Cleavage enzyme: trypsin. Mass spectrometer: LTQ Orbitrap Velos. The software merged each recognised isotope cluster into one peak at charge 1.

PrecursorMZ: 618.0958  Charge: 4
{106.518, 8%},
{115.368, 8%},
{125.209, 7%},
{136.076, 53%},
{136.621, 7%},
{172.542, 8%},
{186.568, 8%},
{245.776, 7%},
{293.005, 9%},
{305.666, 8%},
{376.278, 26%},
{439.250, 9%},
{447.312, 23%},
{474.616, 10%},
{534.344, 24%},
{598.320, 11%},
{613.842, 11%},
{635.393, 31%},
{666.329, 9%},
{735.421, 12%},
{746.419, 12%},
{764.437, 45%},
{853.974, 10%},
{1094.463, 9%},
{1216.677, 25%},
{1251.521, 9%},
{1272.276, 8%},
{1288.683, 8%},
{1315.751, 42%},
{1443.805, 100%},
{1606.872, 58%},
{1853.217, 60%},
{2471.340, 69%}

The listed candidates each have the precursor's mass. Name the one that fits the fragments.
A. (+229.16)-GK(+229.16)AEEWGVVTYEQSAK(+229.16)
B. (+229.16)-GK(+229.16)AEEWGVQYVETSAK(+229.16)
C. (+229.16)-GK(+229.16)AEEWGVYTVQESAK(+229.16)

Chosen: B ((+229.16)-GK(+229.16)AEEWGVQYVETSAK(+229.16)). b and y ions matched: 5 for A, 9 for B and 5 for C.

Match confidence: firm, 99%
Peak annotations: 376.278 = y1, 447.312 = y2, 534.344 = y3, 635.393 = y4, 764.437 = y5, 1216.677 = b7, 1315.751 = b8, 1443.805 = b9, 1606.872 = b10, 746.419 = y5-H2O, 613.842 = prec-NH3^4, 136.076 = imm(Y)